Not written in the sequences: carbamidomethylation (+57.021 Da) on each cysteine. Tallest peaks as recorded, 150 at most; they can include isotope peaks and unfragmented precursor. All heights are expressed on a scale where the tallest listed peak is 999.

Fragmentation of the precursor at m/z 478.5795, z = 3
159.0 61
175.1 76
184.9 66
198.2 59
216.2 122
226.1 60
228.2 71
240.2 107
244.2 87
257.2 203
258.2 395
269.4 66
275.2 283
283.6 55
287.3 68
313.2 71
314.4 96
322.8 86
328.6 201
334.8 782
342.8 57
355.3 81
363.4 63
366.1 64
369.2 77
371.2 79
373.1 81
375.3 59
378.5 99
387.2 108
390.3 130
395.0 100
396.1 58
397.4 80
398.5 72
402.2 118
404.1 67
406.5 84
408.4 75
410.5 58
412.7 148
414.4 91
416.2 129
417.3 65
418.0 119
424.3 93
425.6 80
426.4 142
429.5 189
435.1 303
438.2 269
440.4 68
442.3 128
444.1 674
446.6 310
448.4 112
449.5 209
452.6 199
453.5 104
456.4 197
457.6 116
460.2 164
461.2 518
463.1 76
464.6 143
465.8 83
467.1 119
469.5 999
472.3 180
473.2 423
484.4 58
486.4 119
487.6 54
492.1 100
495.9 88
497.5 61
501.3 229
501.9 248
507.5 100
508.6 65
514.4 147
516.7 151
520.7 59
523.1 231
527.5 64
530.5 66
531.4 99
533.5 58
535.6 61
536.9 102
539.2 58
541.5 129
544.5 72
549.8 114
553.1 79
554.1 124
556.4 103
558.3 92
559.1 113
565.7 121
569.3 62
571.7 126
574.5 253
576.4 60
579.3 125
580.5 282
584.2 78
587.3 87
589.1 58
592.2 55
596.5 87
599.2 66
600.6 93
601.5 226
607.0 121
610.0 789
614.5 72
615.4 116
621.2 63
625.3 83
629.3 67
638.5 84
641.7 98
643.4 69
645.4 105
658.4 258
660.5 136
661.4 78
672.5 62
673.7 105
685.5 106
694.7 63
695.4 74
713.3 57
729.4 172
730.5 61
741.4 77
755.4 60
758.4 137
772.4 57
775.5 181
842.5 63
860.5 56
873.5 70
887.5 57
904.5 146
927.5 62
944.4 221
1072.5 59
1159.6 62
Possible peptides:
- SKADKENSLADQK [secure]
Modifications: none; Error: +0.6 ppm; Matched intensity: 16%; Cleavages seen: 8 of 12; Protein's organism: Pogona vitticeps
Peak assignments: b2-H2O+ 198.2, b2+ 216.2, y2+ 275.2, y3+ 390.3, b4+ 402.2, y4+ 461.2, y9++ 516.7, y5+ or y10++ 574.5, b11++ 580.5, y11++ 610.0, y7+ 775.5, b8+ 860.5, y8+ 904.5, b11+ 1159.6

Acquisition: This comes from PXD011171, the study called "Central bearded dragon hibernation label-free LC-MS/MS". Derived from Pogona vitticeps. The study profiles transcriptome and proteome changes across the hibernation season in a reptile, the central bearded dragon. Brain, heart and skeletal muscle were taken from three male animals per time point; proteomics compared late hibernation with 2 months post-arousal using label-free quantification. Protease for the digest: trypsin. The mass spectrometer used for acquisition was Orbitrap Fusion Lumos. Expect fragment mass errors of up to 0.5 m/z.